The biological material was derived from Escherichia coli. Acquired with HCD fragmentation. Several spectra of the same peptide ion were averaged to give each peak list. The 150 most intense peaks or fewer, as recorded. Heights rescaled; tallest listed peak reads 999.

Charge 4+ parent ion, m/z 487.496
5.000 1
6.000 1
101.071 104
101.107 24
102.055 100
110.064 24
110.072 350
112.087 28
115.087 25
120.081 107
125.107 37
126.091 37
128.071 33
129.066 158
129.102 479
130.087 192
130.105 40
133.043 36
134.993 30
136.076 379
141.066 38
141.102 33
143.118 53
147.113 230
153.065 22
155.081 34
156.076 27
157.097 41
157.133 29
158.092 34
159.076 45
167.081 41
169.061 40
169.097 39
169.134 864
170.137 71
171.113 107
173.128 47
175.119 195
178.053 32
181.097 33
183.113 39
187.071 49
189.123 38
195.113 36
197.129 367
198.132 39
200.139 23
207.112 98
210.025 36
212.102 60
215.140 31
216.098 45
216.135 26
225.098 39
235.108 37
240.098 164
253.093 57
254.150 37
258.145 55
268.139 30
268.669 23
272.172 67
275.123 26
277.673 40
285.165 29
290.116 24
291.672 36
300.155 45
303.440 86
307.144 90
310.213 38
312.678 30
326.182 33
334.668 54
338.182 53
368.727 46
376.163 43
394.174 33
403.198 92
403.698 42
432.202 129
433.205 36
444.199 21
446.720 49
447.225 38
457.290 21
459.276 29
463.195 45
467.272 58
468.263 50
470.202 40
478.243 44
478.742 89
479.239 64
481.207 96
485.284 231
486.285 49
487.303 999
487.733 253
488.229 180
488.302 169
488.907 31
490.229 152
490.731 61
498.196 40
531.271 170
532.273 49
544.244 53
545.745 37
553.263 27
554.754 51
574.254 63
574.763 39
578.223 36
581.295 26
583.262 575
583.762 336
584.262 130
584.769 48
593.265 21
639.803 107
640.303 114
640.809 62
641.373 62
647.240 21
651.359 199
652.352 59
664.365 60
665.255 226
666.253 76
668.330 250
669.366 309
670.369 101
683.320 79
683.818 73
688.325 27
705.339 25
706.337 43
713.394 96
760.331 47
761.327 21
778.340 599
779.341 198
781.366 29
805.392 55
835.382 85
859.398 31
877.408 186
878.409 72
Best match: QRLSPSLGESSHHVC[Carbamidomethyl]PR
Est. probability: 99%
Could also be: none found
Calculated monoisotopic mass: 1945.9541 Da
Intensity explained: 35%
Bonds covered: 13 of 16
From protein: Ribonuclease E (rne, P21513)
Position in protein: 390-406
Order not fixed by the main ion series: Q1-R2, L3-S4
Identified fragments: a1 (101.071); imm(E) (102.055); imm(H) (110.072); imm(R-NH3) (112.087); imm(C(cam)) (133.043); y1-NH3 (158.092); y1 (175.119); int(SLG) (258.145); b2-NH3 (268.139); y2 (272.172); b2 (285.165); b5 2+ (291.672); int(LGE) (300.155); b6-H2O 2+ (326.182); y5 2+ (334.668); y6 2+ (403.198); y6 2+ iso1 (403.698); y3 (432.202); y3 iso1 (433.205); a4 (457.290); b4-H2O (467.272); b4 (485.284); b4 iso1 (486.285); y8 2+ (490.229); y8 2+ iso1 (490.731); y4 (531.271); y4 iso1 (532.273); y9-H2O 2+ (545.745); y9 2+ (554.754); y10-H2O 2+ (574.254); y10-H2O 2+ iso1 (574.763); y10 2+ (583.262); y10 2+ iso1 (583.762); y10 2+ iso2 (584.262); y10 2+ iso3 (584.769); y11 2+ (639.803); y11 2+ iso1 (640.303); y11 2+ iso2 (640.809); a6 (641.373); b6-H2O (651.359); b6-H2O iso1 (652.352); y5 (668.330); b6 (669.366); b6 iso1 (670.369); y12 2+ (683.320); y12 2+ iso1 (683.818); y6 (805.392)